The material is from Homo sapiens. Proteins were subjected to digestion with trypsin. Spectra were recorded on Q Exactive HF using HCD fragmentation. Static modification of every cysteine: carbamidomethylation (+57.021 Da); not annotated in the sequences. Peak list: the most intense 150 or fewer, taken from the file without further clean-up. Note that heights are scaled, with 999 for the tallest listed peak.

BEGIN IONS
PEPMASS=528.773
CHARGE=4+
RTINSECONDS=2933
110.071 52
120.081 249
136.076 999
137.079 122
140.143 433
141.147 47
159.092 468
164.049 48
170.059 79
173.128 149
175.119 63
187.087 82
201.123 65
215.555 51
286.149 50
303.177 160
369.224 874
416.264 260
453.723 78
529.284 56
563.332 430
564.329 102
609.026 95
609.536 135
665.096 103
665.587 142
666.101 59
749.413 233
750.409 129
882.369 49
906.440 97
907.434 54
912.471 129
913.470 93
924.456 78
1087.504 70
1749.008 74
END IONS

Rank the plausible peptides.
SLLHSNGNTYLYWFLQR [very strong, 99%]

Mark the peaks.
imm. H (110.071), imm. F (120.081), imm. Y (136.076), imm. Y M+1 (137.079), imm. W (159.092), a2 (173.128), y1 (175.119), b2 (201.123), y2-NH3 (286.149), y2 (303.177), y3 (416.264), b9-H2O++ (453.723), y4 (563.332), y5 (749.413), b9-H2O (906.440), y6 (912.471), y6 M+1 (913.470), b9 (924.456), b10 (1087.504)

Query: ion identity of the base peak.
It is imm. Y at m/z 136.076: the immonium ion of tyrosine.

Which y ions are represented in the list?
y1, y2, y3, y4, y5 and y6.

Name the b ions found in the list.
b2, b9 and b10.

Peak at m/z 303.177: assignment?
You are looking at y2 at m/z 303.177, which corresponds to the last 2 residues (QR), charge 1+.